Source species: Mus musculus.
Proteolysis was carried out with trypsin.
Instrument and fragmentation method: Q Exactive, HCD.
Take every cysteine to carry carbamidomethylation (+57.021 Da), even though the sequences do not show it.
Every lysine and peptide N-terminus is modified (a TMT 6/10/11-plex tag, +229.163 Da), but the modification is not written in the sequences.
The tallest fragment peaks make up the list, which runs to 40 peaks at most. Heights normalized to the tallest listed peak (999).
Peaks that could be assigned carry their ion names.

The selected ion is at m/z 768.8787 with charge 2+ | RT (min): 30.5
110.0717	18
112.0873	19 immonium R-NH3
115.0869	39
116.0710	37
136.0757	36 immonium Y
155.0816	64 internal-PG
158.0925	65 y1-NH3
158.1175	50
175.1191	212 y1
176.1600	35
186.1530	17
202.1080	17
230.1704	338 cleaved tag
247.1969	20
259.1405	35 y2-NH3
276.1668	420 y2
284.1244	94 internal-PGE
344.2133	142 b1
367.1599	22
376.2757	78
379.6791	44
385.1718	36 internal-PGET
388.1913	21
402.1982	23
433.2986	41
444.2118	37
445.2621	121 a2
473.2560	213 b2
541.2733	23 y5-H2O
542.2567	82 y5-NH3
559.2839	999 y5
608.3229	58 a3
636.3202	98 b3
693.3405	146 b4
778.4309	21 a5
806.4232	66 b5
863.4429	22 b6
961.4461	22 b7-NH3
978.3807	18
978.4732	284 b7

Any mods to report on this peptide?
No, there is none to report.

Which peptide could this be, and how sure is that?
NEYGIGDPGETR
ID confidence: high

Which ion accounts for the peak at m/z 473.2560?
The peak at m/z 473.2560 comes from b2, that is, the first 2 residues (NE), charge 1+.